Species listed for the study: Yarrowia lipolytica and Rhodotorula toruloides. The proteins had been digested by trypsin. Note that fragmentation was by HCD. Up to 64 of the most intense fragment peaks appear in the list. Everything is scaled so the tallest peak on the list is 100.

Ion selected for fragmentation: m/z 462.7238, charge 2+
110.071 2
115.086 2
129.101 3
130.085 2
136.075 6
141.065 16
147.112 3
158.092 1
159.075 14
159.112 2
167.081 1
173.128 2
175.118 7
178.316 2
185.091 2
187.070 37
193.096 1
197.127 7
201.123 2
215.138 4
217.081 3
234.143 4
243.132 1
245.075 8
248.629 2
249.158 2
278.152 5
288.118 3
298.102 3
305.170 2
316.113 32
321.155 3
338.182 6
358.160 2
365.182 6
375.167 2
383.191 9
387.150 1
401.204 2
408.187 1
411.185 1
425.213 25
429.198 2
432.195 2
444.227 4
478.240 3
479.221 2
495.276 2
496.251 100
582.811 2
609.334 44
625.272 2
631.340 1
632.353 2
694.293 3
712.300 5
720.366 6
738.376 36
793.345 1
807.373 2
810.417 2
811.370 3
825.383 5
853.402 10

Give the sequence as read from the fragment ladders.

The 2+ precursor at m/z 462.7238 corresponds to a neutral mass of 923.433 Da.

y series read C-terminus first; origin at water plus a proton (19.018):
y1 175.118: +156.100 = R
y2 338.182: +163.064 = Y
y3 425.213: +87.031 = S
y4 496.251: +71.038 = A
y5 609.334: +113.083 = L/I
y6 738.376: +129.042 = E
y7 853.402: +115.026 = D
Step from the last y ion to MH+: 71.04 = A

b ladder from the N-terminus, baseline proton = 1.007:
b 187.070: +186.063 = tentatively W, or A + D, or E + G, order unknown
b 316.113: +129.043 = E
b 429.198: +113.085 = L/I

The peptide comes out as ADEIASYR, calculated mass 923.435 Da. The ladders do not distinguish L from I.

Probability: 99%
Identified fragments: 136.075 [immonium Y], 158.092 [y1-NH3], 159.075 [a2], 175.118 [y1], 187.070 [b2], 215.138 [EI-CO internal], 217.081 [DE-CO internal], 243.132 [EI internal], 245.075 [DE internal], 248.629 [y4^2+], 288.118 [a3], 298.102 [b3-H2O], 305.170 [y5^2+], 316.113 [b3], 321.155 [y2-NH3], 338.182 [y2], 358.160 [DEI internal], 401.204 [a4], 408.187 [y3-NH3], 411.185 [b4-H2O], 425.213 [y3], 429.198 [b4], 478.240 [y4-H2O], 479.221 [y4-NH3], 496.251 [y4], 609.334 [y5], 720.366 [y6-H2O], 738.376 [y6], 853.402 [y7]